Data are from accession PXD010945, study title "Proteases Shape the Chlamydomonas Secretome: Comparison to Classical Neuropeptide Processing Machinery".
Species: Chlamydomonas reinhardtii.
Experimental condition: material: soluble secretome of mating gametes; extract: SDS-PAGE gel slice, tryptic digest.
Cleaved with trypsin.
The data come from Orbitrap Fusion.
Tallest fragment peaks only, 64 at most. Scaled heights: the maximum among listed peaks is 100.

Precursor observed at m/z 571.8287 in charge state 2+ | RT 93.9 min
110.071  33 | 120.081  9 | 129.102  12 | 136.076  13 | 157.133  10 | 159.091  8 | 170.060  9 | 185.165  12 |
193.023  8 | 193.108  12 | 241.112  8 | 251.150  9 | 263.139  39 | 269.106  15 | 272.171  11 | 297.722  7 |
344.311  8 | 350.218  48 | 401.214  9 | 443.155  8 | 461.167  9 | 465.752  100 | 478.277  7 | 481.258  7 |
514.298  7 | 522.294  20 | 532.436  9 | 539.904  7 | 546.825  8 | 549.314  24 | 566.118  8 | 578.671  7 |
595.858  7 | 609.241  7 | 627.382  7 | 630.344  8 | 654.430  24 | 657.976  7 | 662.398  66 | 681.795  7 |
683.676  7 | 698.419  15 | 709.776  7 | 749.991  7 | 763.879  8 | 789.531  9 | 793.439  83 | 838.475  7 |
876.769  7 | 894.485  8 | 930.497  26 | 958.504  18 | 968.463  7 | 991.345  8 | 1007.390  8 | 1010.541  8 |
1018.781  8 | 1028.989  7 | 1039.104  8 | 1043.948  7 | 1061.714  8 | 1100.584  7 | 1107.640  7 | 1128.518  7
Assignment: VLHMLAVFGR
P(correct): 99%
Mods: none | Elemental formula: C53H87N15O11S | Calculated monoisotopic mass: 1141.6430 Da | Share of listed intensity explained: 50% | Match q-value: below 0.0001 | Source protein: Uncharacterized protein (CHLRE_16g680700v5, A8J3W1) | Protein's organism: Chlamydomonas reinhardtii | Precursor neutral mass: 1141.643 Da | Residues whose order the peaks leave open: V7-R10
What each peak is: y8++ 465.752, y7+ 793.439, y6+ 662.398, b3+ 350.218, H immonium 110.071, y8+ 930.497, y5+ 549.314, y9++ 522.294, int(HM) 269.106, a2+ 185.165, F immonium 120.081, int(LH) 251.150, int(HM-CO) 241.112, y4+ 478.277, b4+ 481.258